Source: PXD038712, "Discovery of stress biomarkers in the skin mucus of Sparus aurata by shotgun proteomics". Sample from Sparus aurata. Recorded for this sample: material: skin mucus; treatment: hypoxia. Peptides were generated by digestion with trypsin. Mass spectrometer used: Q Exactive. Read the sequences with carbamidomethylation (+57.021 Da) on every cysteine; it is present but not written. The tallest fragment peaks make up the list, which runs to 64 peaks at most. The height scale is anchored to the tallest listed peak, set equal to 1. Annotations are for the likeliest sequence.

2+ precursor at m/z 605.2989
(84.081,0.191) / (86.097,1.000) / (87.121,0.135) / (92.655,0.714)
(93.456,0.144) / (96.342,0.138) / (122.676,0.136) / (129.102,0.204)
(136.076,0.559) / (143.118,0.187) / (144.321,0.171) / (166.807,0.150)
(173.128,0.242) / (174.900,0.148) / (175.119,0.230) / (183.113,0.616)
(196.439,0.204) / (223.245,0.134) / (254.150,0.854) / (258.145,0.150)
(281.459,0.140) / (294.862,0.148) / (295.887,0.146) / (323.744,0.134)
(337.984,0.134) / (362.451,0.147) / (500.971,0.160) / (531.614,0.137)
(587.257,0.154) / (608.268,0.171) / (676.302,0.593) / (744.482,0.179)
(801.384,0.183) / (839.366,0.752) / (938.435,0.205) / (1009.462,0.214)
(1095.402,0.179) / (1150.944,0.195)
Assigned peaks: y(1) +R = 175.119, y(5) = 676.302, y(6) +Y = 839.366, y(7) +V = 938.435, y(8) +A = 1009.462, b(2)-H2O = 183.113, b(3)-H2O = 254.150, a(2) = 173.128, int(SAV) = 258.145, L/I immonium = 86.097, Y immonium = 136.076
Call: LSAVYGEEWR
Confidence in the match: almost certain
Alternative assignments: none
Mods: none | Molecular formula: C55H80N14O17 | Calculated mass: 1208.5826 Da | Explained intensity: 53% | Bond coverage: 5 of 9 | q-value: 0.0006 | Protein: Nuclear GTPase SLIP-GC-like (LOC115575308, A0A671Y207) | Residues: 271-280 | Species: Sparus aurata